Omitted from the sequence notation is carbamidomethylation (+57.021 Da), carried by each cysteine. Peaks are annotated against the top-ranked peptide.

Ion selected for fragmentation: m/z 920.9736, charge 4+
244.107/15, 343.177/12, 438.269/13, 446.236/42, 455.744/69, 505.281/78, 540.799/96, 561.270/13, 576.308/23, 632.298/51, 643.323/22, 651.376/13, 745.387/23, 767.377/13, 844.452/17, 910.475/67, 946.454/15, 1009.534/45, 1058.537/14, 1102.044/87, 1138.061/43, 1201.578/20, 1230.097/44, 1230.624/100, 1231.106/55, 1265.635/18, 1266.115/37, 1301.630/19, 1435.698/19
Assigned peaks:
244.107  b2
343.177  b3
438.269  internal PVAVA
446.236  y5
561.270  y6
632.298  y7
643.323  b7
745.387  y8
844.452  y9
910.475  b10
1009.534  b11
1058.537  y11
1102.044  y22(2+)
1201.578  y25(2+)
1230.097  y26(2+)
1265.635  y27(2+)
1435.698  y14
Interpretation: WGVSAAAPVAVAAAGGAAPAAAAEEKTEFDVVLADGGANK
ID confidence: 90%
PTMs: none; Monoisotopic mass: 3679.8482 Da; Precursor mass error: +4.6 ppm; Bonds covered: 16 of 39; Source protein: Large ribosomal subunit protein bL12 (rplL, P0A470); Residues: 30-69; Stretches of unproven order: W1-G2, S4-A7, P8-A10, G16-A18, P19-K26, T27-F29, D30-V31, G36-K40

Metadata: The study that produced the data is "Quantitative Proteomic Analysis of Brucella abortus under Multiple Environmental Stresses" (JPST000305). Sample species: Brucella abortus. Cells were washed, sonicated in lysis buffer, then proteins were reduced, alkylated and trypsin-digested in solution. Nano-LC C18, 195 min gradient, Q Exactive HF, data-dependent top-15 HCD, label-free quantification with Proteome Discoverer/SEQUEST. Recorded for this sample: strain: 104-M; material: cells. The sample was digested using trypsin.